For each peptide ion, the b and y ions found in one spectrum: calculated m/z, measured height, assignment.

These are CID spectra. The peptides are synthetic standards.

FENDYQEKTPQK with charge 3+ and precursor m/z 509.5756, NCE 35
186.616 6 y3 2+
277.118 13 b2
372.224 3 y3
473.272 3 y4
568.783 6 y9 2+
601.367 2 y5
625.804 100 y10 2+
626.778 12 b10 2+
690.326 23 y11 2+
730.409 2 y6

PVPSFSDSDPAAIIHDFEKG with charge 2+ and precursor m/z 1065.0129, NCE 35
480.245 3 y4
595.272 3 y5
730.341 3 b7
732.331 8 y6
845.415 9 y7
874.910 4 y16 2+
918.426 1 y17 2+
932.400 17 b9
958.499 15 y8
963.449 2 b18 2+
966.952 100 y18 2+
1016.487 2 y19 2+
1027.497 10 b19 2+
1029.452 3 b10
1171.527 2 b12
1197.626 41 y11
1284.611 5 b13
1312.653 3 y12
1397.695 4 b14
1399.685 9 y13
1514.712 2 y14
1534.754 3 b15
1601.744 3 y15
1649.781 2 b16
1932.897 1 y18

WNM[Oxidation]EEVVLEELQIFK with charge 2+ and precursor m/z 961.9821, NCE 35
294.181 8 y2
301.130 3 b2
407.265 12 y3
448.165 4 b3
535.324 23 y4
559.826 6 y9 2+
577.208 6 b4
648.408 16 y5
706.250 12 b5
777.451 42 y6
805.319 21 b6
811.921 15 y13 2+
868.942 9 y14 2+
904.387 36 b7
906.493 63 y7
1017.471 19 b8
1019.577 100 y8
1118.646 81 y9
1146.514 15 b9
1217.714 34 y10
1275.556 14 b10
1346.757 16 y11
1388.640 16 b11
1475.799 13 y12
1516.699 12 b12
1622.835 10 y13
1629.783 13 b13
1736.878 2 y14
1776.851 5 b14

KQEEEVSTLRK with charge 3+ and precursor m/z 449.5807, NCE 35
147.113 3 y1
257.161 2 b2
258.127 2 b4 2+
259.176 9 y4 2+
302.692 28 y5 2+
303.214 14 y2
322.648 3 b5 2+
352.227 65 y6 2+
372.182 2 b6 2+
386.203 2 b3
415.698 3 b7 2+
416.298 30 y3
481.269 7 y8 2+
515.246 6 b4
517.346 38 y4
545.791 31 y9 2+
600.815 86 b10 2+
604.378 82 y5
609.820 100 y10 2+
644.289 55 b5
703.446 7 y6
743.357 18 b6
830.389 2 b7
832.489 1 y7
961.531 1 y8

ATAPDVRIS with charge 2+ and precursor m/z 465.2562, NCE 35
173.092 8 b2
219.134 2 y2
244.129 4 b3
341.182 2 b4
343.695 72 y6 2+
356.193 4 b7 2+
375.235 4 y3
379.214 96 y7 2+
412.735 13 b8 2+
429.738 6 y8 2+
456.209 74 b5
474.303 6 y4
555.277 3 b6
589.330 4 y5
686.383 100 y6
711.378 2 b7
757.420 22 y7
824.462 2 b8

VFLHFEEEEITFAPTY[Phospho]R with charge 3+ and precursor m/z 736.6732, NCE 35
249.147 2 b4 2+
308.628 5 y4 2+
344.147 2 y5 2+
387.203 1 b6 2+
418.149 6 y2
451.724 1 b7 2+
468.205 9 y7 2+
497.287 1 b4
516.245 2 b8 2+
519.196 3 y3
524.747 3 y8 2+
580.767 8 b9 2+
589.268 3 y9 2+
616.249 100 y4
637.309 20 b10 2+
644.355 58 b5
653.789 8 y10 2+
687.286 77 y5
718.311 53 y11 2+
761.367 9 b12 2+
773.398 3 b6
782.832 6 y12 2+
796.885 82 b13 2+
834.355 19 y6
845.412 3 b14 2+
856.366 8 y13 2+
902.441 4 b7
924.896 8 y14 2+
935.402 13 y7
981.438 5 y15 2+
1017.450 5 b16 2+
1031.483 10 b8
1160.526 4 b9
1273.610 8 b10
1374.658 2 b11

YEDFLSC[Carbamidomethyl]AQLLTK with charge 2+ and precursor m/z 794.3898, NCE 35
248.160 5 y2
293.113 7 b2
361.245 8 y3
408.140 15 b3
474.329 12 y4
555.209 7 b4
602.387 9 y5
648.337 2 y11 2+
668.293 29 b5
673.424 12 y6
755.325 7 b6
833.455 23 y7
915.355 4 b7
920.487 100 y8
986.392 6 b8
1033.571 29 y9
1114.451 8 b9
1180.639 11 y10
1227.535 9 b10
1295.666 20 y11
1340.619 13 b11
1424.709 2 y12
1441.667 5 b12

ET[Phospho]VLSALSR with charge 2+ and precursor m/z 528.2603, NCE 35
175.119 13 y1
262.151 100 y2
267.156 3 y5 2+
311.064 25 b2
323.698 5 y6 2+
373.232 5 y7 2+
375.235 89 y3
410.132 14 b3
446.272 83 y4
463.739 4 y8 2+
523.216 1 b4
533.304 84 y5
610.248 4 b5
646.388 84 y6
681.286 1 b6
745.457 30 y7
794.370 5 b7
881.402 3 b8
926.471 4 y8

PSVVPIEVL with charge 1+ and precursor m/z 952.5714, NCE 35
284.160 1 b3
360.213 4 y3
383.229 11 b4
480.282 3 b5
570.350 100 y5
593.366 13 b6
669.418 10 y6
722.408 23 b7
821.477 70 b8
855.519 3 y8

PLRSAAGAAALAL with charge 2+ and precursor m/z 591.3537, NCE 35
203.139 4 y2
316.223 4 y3
327.190 3 b7 2+
362.709 2 b8 2+
367.245 9 b3
387.260 2 y4
398.227 9 b9 2+
433.746 86 b10 2+
458.297 3 y5
490.288 100 b11 2+
525.314 100 b5
529.334 1 y6
542.827 1 y12 2+
586.356 1 y7
596.352 4 b6
653.373 3 b7
657.393 2 y8
724.410 11 b8
795.447 12 b9
866.484 29 b10
979.568 17 b11
1050.605 3 b12

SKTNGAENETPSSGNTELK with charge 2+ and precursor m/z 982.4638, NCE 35
317.182 1 b3
490.287 5 y4
559.283 4 b6
604.330 2 y5
638.804 1 y12 2+
652.292 2 b13 2+
661.352 9 y6
680.802 2 b14 2+
688.326 9 b7
703.326 1 y13 2+
748.384 9 y7
767.355 2 y15 2+
788.348 2 b16 2+
802.369 7 b8
824.376 3 y16 2+
835.416 8 y8
852.869 2 b17 2+
874.900 9 y17 2+
909.411 10 b18 2+
931.412 18 b9
932.468 100 y9
1032.459 34 b10
1033.516 38 y10
1129.512 1 b11
1162.559 10 y11
1216.544 2 b12
1276.602 19 y12
1303.576 5 b13
1360.598 1 b14
1405.644 12 y13
1474.641 4 b15
1476.681 5 y14
1533.703 6 y15
1575.688 2 b16
1647.746 4 y16
1704.731 8 b17
1748.793 4 y17

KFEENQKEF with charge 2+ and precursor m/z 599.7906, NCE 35
276.171 6 b2
295.129 5 y2
388.682 2 b6 2+
405.213 10 b3
423.224 11 y3
452.730 8 b7 2+
517.251 100 b8 2+
534.256 10 b4
535.743 4 y8 2+
551.282 4 y4
648.299 6 b5
665.325 13 y5
776.357 28 b6
794.368 13 y6
904.452 57 b7
923.411 17 y7
1033.495 2 b8
1070.479 30 y8